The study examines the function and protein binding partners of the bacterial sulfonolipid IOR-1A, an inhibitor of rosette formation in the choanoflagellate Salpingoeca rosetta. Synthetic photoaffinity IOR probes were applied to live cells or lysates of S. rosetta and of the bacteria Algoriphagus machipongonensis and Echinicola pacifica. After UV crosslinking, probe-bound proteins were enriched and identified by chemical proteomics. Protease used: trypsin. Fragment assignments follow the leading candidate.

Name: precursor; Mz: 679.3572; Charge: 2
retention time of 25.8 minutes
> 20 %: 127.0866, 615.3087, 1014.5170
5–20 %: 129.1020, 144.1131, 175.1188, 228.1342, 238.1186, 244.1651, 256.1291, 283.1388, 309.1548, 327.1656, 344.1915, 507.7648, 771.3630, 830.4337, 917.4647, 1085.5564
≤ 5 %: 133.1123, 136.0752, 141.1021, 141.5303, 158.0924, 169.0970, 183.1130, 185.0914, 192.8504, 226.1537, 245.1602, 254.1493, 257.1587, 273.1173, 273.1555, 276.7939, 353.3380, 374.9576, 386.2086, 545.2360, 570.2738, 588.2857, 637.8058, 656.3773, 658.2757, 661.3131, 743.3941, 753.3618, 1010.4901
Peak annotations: y2 +PK = 244.17 | y6 = 656.38 | y7 +S = 743.39 | y8 +S = 830.43 | y9 +S = 917.46 | y10 +P = 1014.52 | y10 2+ = 507.76 | y11 +A = 1085.56 | b2 +K(+43.01)T = 273.16 | b3 +A = 344.19 | b6 +PSS = 615.31 | y1-H2O = 129.10 | y2-H2O = 226.15 | b2-NH3 = 256.13 | b3-NH3 = 327.17 | a1 = 144.11 | a2 = 245.16 | int(AP-CO) = 141.10 | int(AP) = 169.10 | int(PS) = 185.09 | int(NL) = 228.13 | int(SGQ) = 273.12
ID: K(+43.01)TAPSSSGQNLPK, probability 90%
Formula: C56H96N18O21 | Theoretical neutral mass: 1356.6997 Da | Error: +0.1 ppm | Intensity explained: 67% | Bonds covered: 7 of 12 | Source protein: AMP deaminase (PTSG_05863, F2UD04) | Residues: 231-243